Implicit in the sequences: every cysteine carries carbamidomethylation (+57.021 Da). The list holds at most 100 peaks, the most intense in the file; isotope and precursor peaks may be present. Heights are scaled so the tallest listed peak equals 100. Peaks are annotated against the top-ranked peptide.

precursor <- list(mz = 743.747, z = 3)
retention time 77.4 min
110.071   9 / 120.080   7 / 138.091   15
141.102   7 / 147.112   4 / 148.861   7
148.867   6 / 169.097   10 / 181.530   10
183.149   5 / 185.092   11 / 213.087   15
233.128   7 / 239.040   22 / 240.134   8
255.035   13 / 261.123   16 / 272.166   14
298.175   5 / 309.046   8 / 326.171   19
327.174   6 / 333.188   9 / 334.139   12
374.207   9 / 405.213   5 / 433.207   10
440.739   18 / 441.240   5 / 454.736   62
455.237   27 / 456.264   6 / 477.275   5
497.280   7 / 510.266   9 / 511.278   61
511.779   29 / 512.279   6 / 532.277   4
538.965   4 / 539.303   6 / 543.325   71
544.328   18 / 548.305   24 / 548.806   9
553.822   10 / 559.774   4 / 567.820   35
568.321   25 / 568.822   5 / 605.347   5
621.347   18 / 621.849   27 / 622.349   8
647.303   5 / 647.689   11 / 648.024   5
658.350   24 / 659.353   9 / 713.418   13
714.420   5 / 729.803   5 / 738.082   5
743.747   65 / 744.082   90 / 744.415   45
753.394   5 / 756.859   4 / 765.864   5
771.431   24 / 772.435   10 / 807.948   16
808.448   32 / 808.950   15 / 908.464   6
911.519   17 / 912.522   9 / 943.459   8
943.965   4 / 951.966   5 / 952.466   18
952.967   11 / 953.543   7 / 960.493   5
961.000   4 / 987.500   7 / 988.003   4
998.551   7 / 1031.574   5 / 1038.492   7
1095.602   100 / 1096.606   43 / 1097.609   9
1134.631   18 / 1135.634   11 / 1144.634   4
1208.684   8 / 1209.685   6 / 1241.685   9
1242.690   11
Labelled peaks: 147.112 y1 +K | 713.418 y6 | 911.519 y8 +PT | 456.264 y8++ | 998.551 y9 +S | 1095.602 y10 +P | 548.305 y10++ | 1208.684 y11 +L | 169.097 b2 +PA | 240.134 b3 +A | 908.464 b9 | 454.736 b9++ | 511.278 b10++ +L | 1134.631 b11 +L | 567.820 b11++ | 539.303 y10-H2O++ | 753.394 b8-H2O | 141.102 a2 | 743.747 parent+++ | 298.175 internal-LPS | 110.071 imm. H | 455.237 b9++ isotope | 511.779 b10++ isotope | 512.279 b10++ 2nd isotope | 548.806 y10++ isotope | 568.321 b11++ isotope | 568.822 b11++ 2nd isotope | 714.420 y6 isotope | 744.082 parent+++ isotope | 744.415 parent+++ 2nd isotope | 912.522 y8 isotope | 1096.606 y10 isotope | 1097.609 y10 2nd isotope | 1135.634 b11 isotope | 1209.685 y11 isotope
Putative peptide: PAALM(+15.99)ASLHLLPSPTPNLEIK
Reliability: 90%
Other contenders: none found
PTMs: oxidation on M5
Elemental formula: C101H169N25O29S
Explained intensity: 52%
Bond coverage: 9 of 20
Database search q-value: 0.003
Protein's organism: Homo sapiens
Termini: one end was not made by the enzyme

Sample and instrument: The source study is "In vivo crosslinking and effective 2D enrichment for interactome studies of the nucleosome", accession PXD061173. organism=Homo sapiens. Sample conditions: strain: K562; material: whole cells; treatment: in vivo crosslinking with DSBSO; dose: 2 mM DSBSO; extract: DBCO bead affinity enrichment of crosslinked peptides, size exclusion fractionation; fraction: SEC fraction 10. Protease for the digest: trypsin. Spectra were recorded on Orbitrap Eclipse using HCD fragmentation.